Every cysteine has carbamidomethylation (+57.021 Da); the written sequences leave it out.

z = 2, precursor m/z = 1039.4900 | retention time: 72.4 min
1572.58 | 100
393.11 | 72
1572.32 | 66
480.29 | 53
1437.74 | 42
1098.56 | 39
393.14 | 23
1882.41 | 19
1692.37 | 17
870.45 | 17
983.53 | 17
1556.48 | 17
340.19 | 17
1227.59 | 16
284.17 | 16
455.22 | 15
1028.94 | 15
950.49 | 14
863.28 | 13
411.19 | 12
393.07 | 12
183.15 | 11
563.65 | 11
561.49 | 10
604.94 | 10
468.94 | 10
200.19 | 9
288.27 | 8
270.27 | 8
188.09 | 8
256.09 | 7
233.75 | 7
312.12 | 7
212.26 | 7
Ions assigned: 284.17 (y2 +HK); 480.29 (y4 +PV); 870.45 (y8); 983.53 (y9 +L); 1098.56 (y10 +D); 1227.59 (y11 +E); 1437.74 (y13 +PL); 312.12 (b3 +(pyro)-QAE); 411.19 (b4 +V); 340.19 (int(PLE)); 455.22 (int(DPLE))
Call: (pyro)-QAEVDDPLEDLTTGMPVHK
Confidence: near certain
Chemical formula: C89H140N22O33S; Monoisotopic mass: 2076.9674 Da; Error: -0.9 ppm; Matched intensity: 35%; Order taken from the database: Q1-E3, P7-L8, T12-M15, P16-V17, H18-K19

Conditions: The specimen is from Schistosoma mansoni. The sample: material: esophageal fragment of adult worm; time: adult, 45 days after mouse infection. Proteins were proteolysed with trypsin. Instrument: Q Exactive HF.